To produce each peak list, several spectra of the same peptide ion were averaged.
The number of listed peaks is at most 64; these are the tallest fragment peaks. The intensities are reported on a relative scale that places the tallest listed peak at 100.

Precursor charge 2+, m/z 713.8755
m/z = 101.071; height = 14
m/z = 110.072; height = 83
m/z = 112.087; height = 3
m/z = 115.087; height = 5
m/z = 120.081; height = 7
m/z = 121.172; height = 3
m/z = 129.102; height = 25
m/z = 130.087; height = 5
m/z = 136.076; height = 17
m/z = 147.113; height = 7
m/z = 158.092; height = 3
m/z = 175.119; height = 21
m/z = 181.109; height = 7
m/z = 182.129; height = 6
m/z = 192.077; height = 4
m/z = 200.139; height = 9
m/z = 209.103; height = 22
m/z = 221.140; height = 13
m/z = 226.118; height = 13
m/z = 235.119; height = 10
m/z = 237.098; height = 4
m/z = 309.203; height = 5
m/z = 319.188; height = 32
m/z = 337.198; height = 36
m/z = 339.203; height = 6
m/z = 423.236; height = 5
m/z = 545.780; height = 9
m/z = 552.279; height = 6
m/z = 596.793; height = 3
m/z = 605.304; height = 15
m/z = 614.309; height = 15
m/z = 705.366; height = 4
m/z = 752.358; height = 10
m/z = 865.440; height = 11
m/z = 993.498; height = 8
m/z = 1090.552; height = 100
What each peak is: 175.119 y_1, 423.236 y_3, 552.279 y_4, 752.358 y_6, 865.440 y_7, 993.498 y_8, 1090.552 y_9, 545.780 y_9²⁺, 614.309 y_10²⁺, 200.139 b_2, 337.198 b_3, 158.092 y_1-NH3, 605.304 y_10-H2O²⁺, 182.129 b_2-H2O, 319.188 b_3-H2O, 309.203 a_3, 705.366 prec-NH3²⁺, 181.109 AH-CO internal, 209.103 AH internal, 226.118 PQ internal, 235.119 HP internal, 339.203 PQL internal, 101.071 immonium Q, 110.072 immonium H, 112.087 immonium R-NH3, 120.081 immonium F
Peptide matches: {"KAHPQLAEEFTR": "99%"}
Elemental formula: C63H99N19O19
Bonds covered: 8 of 11
Order taken from the database: K1-A2, A7-E8, F10-T11

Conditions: Taxonomy: Escherichia coli. The experiment used HCD for fragmentation.